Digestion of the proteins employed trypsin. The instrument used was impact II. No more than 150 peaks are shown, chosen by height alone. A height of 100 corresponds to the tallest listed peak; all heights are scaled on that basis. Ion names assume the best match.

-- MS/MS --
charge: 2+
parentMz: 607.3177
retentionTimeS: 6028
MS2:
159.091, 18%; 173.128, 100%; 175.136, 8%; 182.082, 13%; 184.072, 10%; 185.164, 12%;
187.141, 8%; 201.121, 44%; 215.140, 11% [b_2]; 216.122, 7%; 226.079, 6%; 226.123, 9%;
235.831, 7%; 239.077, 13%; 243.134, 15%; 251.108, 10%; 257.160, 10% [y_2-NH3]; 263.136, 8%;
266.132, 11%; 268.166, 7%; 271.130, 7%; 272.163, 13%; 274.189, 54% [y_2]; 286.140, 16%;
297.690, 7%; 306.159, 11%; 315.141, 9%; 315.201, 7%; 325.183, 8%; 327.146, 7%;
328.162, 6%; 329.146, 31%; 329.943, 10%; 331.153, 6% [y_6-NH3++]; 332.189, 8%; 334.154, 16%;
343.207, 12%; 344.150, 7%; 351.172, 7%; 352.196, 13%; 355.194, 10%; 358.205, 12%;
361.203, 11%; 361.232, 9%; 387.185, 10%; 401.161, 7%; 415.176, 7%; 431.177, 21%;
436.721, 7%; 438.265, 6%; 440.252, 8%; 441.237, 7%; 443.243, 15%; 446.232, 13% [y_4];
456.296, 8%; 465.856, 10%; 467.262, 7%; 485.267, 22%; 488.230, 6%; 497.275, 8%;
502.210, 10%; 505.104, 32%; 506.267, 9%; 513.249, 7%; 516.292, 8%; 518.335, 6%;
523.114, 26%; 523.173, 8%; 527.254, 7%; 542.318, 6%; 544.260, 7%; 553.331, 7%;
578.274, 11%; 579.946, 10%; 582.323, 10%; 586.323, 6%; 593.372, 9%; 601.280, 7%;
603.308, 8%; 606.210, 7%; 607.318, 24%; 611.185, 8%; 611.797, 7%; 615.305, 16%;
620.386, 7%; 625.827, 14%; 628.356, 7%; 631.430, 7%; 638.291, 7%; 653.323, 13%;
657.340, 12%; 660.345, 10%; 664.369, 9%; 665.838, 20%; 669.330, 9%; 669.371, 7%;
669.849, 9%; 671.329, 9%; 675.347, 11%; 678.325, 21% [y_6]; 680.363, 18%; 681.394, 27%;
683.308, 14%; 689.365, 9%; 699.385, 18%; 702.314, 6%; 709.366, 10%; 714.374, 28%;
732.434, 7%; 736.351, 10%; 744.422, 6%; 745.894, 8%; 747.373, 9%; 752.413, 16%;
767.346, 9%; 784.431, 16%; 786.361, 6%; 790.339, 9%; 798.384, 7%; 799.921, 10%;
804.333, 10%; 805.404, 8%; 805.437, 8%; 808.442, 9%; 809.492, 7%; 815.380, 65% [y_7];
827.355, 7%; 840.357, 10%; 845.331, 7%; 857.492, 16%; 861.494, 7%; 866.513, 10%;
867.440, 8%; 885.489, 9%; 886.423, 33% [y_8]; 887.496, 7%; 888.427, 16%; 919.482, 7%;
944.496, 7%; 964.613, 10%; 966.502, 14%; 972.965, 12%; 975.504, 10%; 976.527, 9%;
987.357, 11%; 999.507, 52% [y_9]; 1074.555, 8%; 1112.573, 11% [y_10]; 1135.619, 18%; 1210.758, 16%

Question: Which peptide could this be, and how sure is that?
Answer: TILAHTMGDVR - almost certain, 99%